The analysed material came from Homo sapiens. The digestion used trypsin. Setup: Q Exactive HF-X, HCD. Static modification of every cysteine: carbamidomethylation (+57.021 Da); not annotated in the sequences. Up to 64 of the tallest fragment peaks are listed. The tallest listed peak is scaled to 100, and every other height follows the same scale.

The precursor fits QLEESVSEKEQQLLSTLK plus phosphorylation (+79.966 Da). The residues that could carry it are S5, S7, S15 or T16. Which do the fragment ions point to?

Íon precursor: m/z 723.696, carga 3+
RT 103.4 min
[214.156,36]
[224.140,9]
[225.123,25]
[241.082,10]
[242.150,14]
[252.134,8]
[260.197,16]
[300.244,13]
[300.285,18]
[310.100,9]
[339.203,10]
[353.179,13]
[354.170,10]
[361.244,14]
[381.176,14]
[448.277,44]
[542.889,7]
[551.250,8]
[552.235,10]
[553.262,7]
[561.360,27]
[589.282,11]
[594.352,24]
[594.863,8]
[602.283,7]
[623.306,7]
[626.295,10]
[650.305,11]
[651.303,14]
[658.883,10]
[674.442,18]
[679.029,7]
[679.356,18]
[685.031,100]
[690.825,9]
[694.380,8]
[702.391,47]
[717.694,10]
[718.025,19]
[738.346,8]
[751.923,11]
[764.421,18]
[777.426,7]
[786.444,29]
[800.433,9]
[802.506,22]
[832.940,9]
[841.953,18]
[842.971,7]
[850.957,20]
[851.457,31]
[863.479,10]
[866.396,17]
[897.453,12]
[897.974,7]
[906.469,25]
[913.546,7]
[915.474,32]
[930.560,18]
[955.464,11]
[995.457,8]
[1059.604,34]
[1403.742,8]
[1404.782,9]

Supporting ion data: y12 2+ at 702.391 and y13 2+ at 751.923. Fit: S5, not S7. It is S5, and not S15, that fits y4 at 448.277, y12 2+ at 702.391 and y9 at 1059.604. When tested against y4 at 448.277, y12 2+ at 702.391 and y9 at 1059.604, the placement at S5 holds and the placement at T16 does not. The modified residue is S5: QLEES(ph)VSEKEQQLLSTLK.

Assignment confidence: 99%
Identified fragments: {"a2": 214.156, "b2-H2O": 224.140, "b2-NH3": 225.123, "b2": 242.150, "y2": 260.197, "b3-H2O": 353.179, "b3-NH3": 354.170, "y3": 361.244, "y4": 448.277, "y5": 561.360, "y10 2+": 594.352, "y6": 674.442, "y12 2+": 702.391, "precursor-H2O 3+": 717.694, "precursor-NH3 3+": 718.025, "y13 2+": 751.923, "y14-H3PO4 2+": 786.444, "y7": 802.506, "y15-H3PO4 2+": 850.957, "y15-H3PO4 2+ 13C": 851.457, "y16-H3PO4 2+": 915.474, "y8": 930.560, "y16-H2O 2+": 955.464, "y9": 1059.604}